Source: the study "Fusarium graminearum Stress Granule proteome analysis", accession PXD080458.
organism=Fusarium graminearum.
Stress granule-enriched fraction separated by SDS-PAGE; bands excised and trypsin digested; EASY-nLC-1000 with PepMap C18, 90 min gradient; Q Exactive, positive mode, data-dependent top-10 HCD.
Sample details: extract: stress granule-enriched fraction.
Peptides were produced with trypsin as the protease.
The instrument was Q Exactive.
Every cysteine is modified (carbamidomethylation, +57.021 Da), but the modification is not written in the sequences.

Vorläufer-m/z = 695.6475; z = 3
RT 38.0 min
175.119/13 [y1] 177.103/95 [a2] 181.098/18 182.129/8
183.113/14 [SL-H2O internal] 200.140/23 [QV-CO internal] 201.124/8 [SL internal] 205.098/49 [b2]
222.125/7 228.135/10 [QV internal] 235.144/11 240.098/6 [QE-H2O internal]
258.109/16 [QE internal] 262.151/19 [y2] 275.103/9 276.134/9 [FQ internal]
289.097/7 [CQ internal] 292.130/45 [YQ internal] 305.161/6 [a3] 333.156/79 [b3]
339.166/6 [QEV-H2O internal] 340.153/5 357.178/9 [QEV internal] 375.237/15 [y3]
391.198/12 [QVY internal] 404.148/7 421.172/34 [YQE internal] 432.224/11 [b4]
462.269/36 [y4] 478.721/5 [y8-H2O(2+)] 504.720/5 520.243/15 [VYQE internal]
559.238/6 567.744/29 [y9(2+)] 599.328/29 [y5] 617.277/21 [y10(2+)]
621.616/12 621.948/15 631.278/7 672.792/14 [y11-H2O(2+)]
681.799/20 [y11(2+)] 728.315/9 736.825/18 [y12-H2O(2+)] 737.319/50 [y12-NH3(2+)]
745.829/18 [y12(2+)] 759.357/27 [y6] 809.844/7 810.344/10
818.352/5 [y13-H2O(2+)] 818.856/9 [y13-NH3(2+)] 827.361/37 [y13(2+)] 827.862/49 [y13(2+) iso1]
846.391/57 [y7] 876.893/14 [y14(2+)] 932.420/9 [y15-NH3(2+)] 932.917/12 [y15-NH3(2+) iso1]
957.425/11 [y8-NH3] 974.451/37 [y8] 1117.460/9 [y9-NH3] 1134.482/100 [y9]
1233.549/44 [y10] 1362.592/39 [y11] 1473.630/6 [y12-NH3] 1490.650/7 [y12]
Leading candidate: GFQVYQEVCQSCHSLSR (99%)
Formula: C87H133N27O29S2
Calculated mass: 2083.9204 Da
Mass error: +0.1 ppm
Share of listed intensity explained: 90%
Bond coverage: 15 of 16
Protein: quinol--cytochrome-c reductase (FUG_LOCUS145488, A0A4E9DXK9)
Location: 142-158
Protein's organism: Gibberella zeae
Observed mass: 2083.921 Da